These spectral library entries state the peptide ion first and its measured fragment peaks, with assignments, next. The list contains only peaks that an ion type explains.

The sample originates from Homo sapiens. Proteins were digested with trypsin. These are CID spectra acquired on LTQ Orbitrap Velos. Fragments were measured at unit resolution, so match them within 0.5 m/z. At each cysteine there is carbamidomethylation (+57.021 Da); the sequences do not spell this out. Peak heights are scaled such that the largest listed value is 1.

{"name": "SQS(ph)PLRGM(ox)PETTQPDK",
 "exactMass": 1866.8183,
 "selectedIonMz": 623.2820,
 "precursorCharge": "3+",
 "mzs": [216.0,428.4,487.1,560.4,593.1,594.2,743.7,818.3,827.2],
 "intensities": [0.205,0.152,0.120,0.551,0.789,0.280,1.000,0.277,0.688],
 "annotation": ["b2","b8-H3PO4++","y4","y10++","b5","b5 13C","y13++","y7","y14++"]}
Posterior probability: 0.95

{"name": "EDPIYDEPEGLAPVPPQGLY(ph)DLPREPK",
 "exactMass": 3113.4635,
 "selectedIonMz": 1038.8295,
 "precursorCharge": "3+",
 "mzs": [618.3,619.3,626.4,627.5,634.5,739.6,740.6,746.8,786.7,795.8,862.4,863.4,893.8,929.4,1127.4,1183.0,1249.5,1258.7,1259.7,1329.7,1330.9,1525.8,1526.8,1589.9,1590.9],
 "intensities": [0.035,0.013,0.042,0.015,0.022,0.061,0.020,0.320,0.157,1.000,0.063,0.024,0.191,0.161,0.300,0.089,0.123,0.036,0.022,0.076,0.191,0.103,0.077,0.059,0.047],
 "annotation": ["b5","b5 13C","y5","y5 13C","y10++","y6","y6 13C","y12++","y13-H2O++","y13++","b7","b7 13C","y15++","y16++","y20++ or b10-H2O","y21-H2O++ or y21-NH3++","y22++","b11","b11 13C","b12","y23++","b14","b14 13C","y13","y13 13C"]}
Posterior probability: 0.99